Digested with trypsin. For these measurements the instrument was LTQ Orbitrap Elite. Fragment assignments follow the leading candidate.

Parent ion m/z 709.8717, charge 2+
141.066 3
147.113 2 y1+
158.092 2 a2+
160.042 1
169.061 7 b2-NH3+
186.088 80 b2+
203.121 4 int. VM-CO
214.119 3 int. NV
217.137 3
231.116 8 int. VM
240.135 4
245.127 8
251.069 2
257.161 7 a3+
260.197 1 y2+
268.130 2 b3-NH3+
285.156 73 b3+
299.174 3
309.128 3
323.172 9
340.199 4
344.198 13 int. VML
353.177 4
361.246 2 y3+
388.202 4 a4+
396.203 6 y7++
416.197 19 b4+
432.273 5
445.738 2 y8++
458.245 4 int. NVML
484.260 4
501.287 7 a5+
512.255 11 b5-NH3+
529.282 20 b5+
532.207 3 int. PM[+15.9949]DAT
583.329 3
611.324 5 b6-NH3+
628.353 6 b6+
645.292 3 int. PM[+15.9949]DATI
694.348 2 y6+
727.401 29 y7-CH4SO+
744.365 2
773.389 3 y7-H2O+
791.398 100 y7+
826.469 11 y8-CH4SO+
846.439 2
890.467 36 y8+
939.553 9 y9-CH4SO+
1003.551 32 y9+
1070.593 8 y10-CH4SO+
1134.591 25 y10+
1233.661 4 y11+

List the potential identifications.
ANVMLVPM[+15.9949]DATIK - 0.99